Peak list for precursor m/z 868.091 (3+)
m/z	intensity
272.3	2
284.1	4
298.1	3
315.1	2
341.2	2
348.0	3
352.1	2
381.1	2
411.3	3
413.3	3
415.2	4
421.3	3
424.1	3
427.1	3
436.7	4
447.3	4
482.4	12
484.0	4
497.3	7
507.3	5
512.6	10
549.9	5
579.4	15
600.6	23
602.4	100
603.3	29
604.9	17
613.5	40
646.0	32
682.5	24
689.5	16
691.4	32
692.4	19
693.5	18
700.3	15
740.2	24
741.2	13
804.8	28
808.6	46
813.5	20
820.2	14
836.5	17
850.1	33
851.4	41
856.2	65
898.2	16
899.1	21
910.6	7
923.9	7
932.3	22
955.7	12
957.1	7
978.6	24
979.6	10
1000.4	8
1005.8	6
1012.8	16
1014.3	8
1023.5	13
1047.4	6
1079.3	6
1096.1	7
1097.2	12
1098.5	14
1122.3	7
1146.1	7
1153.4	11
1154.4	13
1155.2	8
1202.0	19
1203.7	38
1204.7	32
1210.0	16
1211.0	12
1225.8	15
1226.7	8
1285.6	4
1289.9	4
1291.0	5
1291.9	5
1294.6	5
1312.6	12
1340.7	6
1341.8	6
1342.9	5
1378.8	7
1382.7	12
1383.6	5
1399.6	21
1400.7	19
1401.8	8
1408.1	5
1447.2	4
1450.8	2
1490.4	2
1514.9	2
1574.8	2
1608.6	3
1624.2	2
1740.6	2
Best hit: TQAQHSSPGEMASSPQGLDNPALLR[Label:13C(6)15N(4)] [secure, 99%]
Theoretical neutral mass: 2601.2481 Da | Bonds covered: 14 of 24 | Observed mass: 2601.251 Da | Order taken from the database: T1-S7, P8-E10, P15-Q16, G17-L18
Peak identities: {"y3+": 411.3, "y4+": 482.4, "y5+": 579.4, "y6+": 693.5, "y7+": 808.6, "y9+": 978.6, "y11+": 1203.7, "y11++": 602.4, "y12++": 646.0, "y13++": 689.5, "y18++": 932.3, "b10+": 1023.5, "b10++": 512.6, "b11+": 1154.4, "b12++": 613.5, "b13+": 1312.6, "b14+": 1399.6, "b14++": 700.3, "b18++": 898.2, "b19++": 955.7, "b20++": 1012.8, "b23++": 1153.4, "b24++": 1210.0, "b13-H2O+": 1294.6, "b14-H2O++": 691.4, "y9+ 13C": 979.6, "b11+ 13C": 1155.2, "y11+ 13C": 1204.7, "b14+ 13C": 1400.7}

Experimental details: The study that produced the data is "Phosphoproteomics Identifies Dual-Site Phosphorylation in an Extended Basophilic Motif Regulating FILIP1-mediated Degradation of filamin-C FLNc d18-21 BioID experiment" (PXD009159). The sample is from Mus musculus. Recorded for this sample: strain: C2; material: myotubes; treatment: electrical pulse stimulation 4 h; time: differentiation day 4; extract: streptavidin pull-down of biotinylated proteins; mixed conditions: BirA* control, BirA*-FLNc d18-21 with biotin, BirA*-FLNc d18-21 without biotin. Cleaved with trypsin. MS/MS acquired on LTQ Orbitrap Elite. Fragments were measured at unit resolution, so match them within 0.5 m/z.